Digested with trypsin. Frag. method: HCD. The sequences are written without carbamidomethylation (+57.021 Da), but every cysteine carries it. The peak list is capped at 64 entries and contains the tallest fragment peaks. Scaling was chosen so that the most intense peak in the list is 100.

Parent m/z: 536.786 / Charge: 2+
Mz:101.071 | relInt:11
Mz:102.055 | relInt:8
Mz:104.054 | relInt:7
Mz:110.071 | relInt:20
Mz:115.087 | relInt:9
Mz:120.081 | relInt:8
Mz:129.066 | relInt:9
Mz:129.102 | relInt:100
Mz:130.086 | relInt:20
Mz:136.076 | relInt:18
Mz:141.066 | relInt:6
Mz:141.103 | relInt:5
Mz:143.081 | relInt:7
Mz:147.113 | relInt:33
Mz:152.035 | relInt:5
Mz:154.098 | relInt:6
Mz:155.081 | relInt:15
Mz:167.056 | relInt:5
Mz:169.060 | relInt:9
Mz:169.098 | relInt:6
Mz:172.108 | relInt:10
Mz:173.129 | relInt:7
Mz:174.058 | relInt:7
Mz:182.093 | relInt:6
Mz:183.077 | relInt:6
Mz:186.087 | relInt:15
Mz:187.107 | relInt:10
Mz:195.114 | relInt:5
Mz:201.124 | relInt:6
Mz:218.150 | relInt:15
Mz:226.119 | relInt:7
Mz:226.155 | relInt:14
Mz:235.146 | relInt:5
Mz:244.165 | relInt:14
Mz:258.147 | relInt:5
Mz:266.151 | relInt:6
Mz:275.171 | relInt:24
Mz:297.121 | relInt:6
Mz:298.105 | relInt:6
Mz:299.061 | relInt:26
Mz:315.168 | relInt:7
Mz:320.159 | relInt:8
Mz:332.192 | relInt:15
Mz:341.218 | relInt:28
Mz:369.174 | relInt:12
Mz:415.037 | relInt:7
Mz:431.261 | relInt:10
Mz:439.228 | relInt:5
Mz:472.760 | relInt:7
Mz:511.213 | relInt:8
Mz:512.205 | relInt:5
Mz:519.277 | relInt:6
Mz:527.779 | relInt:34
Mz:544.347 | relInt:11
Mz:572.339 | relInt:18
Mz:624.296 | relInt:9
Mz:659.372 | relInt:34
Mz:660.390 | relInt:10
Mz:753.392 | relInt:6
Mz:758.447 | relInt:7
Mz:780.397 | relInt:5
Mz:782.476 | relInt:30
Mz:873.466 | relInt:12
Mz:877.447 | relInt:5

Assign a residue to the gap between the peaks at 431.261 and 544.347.
Delta = 113.086; match: leucine or isoleucine (L/I) (residue mass 113.084).

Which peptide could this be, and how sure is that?
1. QADVN[+0.9840]LVNAK, probability 0.99

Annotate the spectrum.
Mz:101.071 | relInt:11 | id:a1
Mz:102.055 | relInt:8 | id:?
Mz:104.054 | relInt:7 | id:?
Mz:110.071 | relInt:20 | id:?
Mz:115.087 | relInt:9 | id:?
Mz:120.081 | relInt:8 | id:?
Mz:129.066 | relInt:9 | id:?
Mz:129.102 | relInt:100 | id:y1-18
Mz:130.086 | relInt:20 | id:y1-17
Mz:136.076 | relInt:18 | id:?
Mz:141.066 | relInt:6 | id:?
Mz:141.103 | relInt:5 | id:?
Mz:143.081 | relInt:7 | id:?
Mz:147.113 | relInt:33 | id:y1
Mz:152.035 | relInt:5 | id:?
Mz:154.098 | relInt:6 | id:?
Mz:155.081 | relInt:15 | id:?
Mz:167.056 | relInt:5 | id:?
Mz:169.060 | relInt:9 | id:?
Mz:169.098 | relInt:6 | id:?
Mz:172.108 | relInt:10 | id:a2
Mz:173.129 | relInt:7 | id:?
Mz:174.058 | relInt:7 | id:?
Mz:182.093 | relInt:6 | id:b2-18
Mz:183.077 | relInt:6 | id:b2-17
Mz:186.087 | relInt:15 | id:?
Mz:187.107 | relInt:10 | id:?
Mz:195.114 | relInt:5 | id:?
Mz:201.124 | relInt:6 | id:y2-17
Mz:218.150 | relInt:15 | id:y2
Mz:226.119 | relInt:7 | id:?
Mz:226.155 | relInt:14 | id:?
Mz:235.146 | relInt:5 | id:?
Mz:244.165 | relInt:14 | id:?
Mz:258.147 | relInt:5 | id:?
Mz:266.151 | relInt:6 | id:?
Mz:275.171 | relInt:24 | id:?
Mz:297.121 | relInt:6 | id:b3-18
Mz:298.105 | relInt:6 | id:b3-17
Mz:299.061 | relInt:26 | id:?
Mz:315.168 | relInt:7 | id:y3-17
Mz:320.159 | relInt:8 | id:?
Mz:332.192 | relInt:15 | id:y3
Mz:341.218 | relInt:28 | id:?
Mz:369.174 | relInt:12 | id:?
Mz:415.037 | relInt:7 | id:?
Mz:431.261 | relInt:10 | id:y4
Mz:439.228 | relInt:5 | id:?
Mz:472.760 | relInt:7 | id:y9^2
Mz:511.213 | relInt:8 | id:b5-18
Mz:512.205 | relInt:5 | id:?
Mz:519.277 | relInt:6 | id:?
Mz:527.779 | relInt:34 | id:precursor-18^2
Mz:544.347 | relInt:11 | id:y5
Mz:572.339 | relInt:18 | id:?
Mz:624.296 | relInt:9 | id:b6-18
Mz:659.372 | relInt:34 | id:y6
Mz:660.390 | relInt:10 | id:?
Mz:753.392 | relInt:6 | id:?
Mz:758.447 | relInt:7 | id:y7
Mz:780.397 | relInt:5 | id:?
Mz:782.476 | relInt:30 | id:?
Mz:873.466 | relInt:12 | id:y8
Mz:877.447 | relInt:5 | id:?